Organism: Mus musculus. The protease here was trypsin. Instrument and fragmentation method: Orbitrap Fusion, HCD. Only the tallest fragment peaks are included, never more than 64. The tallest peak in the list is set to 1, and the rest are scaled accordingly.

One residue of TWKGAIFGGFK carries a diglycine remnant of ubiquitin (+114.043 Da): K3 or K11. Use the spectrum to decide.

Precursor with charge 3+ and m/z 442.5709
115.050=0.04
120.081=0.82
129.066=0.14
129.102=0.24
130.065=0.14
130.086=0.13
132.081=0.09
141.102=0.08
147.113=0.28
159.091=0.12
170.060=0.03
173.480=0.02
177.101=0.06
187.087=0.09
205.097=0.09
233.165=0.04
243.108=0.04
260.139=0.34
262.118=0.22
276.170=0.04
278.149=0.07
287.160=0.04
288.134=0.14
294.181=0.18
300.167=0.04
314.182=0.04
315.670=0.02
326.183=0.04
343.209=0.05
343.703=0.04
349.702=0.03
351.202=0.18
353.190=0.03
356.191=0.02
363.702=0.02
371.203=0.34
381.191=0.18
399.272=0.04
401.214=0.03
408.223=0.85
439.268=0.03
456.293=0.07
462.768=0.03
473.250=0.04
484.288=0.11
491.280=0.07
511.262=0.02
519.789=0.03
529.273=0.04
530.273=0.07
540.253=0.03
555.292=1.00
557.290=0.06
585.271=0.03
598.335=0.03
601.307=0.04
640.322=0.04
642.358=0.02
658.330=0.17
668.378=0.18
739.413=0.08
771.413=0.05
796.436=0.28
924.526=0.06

It is on K3, making the peptide TWK[GG]GAIFGGFK. The ion evidence from y1 at 147.113, y5 at 555.292 and y8 at 796.436 matches a modified K3 and not a modification on K11.

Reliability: very high, 99%
Interpreted peaks: 115.05 int(GG), 120.08 imm(F), 129.07 int(GA), 129.10 y1-H2O, 130.09 y1-NH3, 147.11 y1, 159.09 imm(W), 177.10 int(FG-CO), 205.10 int(FG), 260.14 a2, 262.12 int(FGG), 276.17 y2-H2O, 278.15 y5++, 288.13 b2, 294.18 y2, 300.17 int(K[GG]G), 351.20 y3, 371.20 int(K[GG]GA), 408.22 y4, 484.29 int(K[GG]GAI), 519.79 y9++, 530.27 b3, 555.29 y5, 640.32 b5-H2O, 658.33 b5, 668.38 y6, 739.41 y7, 771.41 b6, 796.44 y8